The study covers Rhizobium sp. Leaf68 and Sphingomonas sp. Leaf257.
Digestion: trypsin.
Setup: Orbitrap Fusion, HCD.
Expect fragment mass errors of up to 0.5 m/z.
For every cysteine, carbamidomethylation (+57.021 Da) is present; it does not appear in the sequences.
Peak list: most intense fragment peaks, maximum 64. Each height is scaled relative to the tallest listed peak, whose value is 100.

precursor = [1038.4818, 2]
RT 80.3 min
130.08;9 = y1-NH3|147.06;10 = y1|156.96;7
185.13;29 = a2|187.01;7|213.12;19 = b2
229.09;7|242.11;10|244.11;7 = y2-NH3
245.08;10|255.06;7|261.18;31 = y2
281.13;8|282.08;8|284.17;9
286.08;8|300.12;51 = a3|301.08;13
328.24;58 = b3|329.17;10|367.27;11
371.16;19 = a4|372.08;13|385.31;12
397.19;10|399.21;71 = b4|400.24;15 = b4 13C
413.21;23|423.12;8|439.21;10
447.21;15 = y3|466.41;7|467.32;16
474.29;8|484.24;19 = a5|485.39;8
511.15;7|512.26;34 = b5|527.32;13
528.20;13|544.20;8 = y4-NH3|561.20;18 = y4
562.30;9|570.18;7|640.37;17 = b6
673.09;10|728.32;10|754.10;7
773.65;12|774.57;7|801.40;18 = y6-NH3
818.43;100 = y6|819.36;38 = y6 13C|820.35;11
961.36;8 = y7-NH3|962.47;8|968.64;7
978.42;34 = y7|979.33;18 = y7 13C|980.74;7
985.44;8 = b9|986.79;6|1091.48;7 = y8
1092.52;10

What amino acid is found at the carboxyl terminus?
K (lysine).

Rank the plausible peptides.
VLDALQTDELCPCNWNK (confidence 0.99)